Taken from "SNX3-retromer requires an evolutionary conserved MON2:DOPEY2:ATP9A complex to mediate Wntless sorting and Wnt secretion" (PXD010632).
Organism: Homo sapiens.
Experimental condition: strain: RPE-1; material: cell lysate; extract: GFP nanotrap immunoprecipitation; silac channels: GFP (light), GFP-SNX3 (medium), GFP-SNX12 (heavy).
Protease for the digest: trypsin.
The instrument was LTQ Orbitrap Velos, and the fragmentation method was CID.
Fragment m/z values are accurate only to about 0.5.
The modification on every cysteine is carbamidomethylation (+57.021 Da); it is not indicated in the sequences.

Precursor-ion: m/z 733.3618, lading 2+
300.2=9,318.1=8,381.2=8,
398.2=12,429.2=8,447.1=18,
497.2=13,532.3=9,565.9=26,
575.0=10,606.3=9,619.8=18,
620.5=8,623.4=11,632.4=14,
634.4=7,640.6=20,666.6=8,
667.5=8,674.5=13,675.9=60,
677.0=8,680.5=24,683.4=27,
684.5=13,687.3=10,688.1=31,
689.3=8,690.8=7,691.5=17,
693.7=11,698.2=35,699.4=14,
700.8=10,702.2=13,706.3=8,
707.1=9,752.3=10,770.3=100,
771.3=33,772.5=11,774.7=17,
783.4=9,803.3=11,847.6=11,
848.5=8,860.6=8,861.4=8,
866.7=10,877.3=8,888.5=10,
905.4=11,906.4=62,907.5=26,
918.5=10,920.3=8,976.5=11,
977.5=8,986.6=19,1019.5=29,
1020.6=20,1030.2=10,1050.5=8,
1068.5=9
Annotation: 318.1 (b_3+); 381.2 (y_3-NH3+); 398.2 (y_3+); 447.1 (b_4+); 497.2 (y_4+); 575.0 (y_9++); 632.4 (y_10++); 675.9 (y_11++); 683.4 (y_5+); 684.5 (y_5+ isotope); 752.3 (y_6-H2O+); 770.3 (y_6+); 771.3 (y_6+ isotope); 783.4 (b_7+); 906.4 (y_7+); 907.5 (y_7+ isotope); 1019.5 (y_8+); 1020.6 (y_8+ isotope); 1050.5 (b_9-H2O+); 1068.5 (b_9+)
Sequence: DSDELK(+8.01)SWVNEK(+8.01) - 0.99
Modifications: a heavy SILAC label on K6 and a heavy SILAC label on K12
Formula: C50[13C]12H96N12[15N]4O24
Monoisotopic mass: 1464.7067 Da
Precursor mass error: +1.6 ppm
Explained intensity: 48%
Taxon: Homo sapiens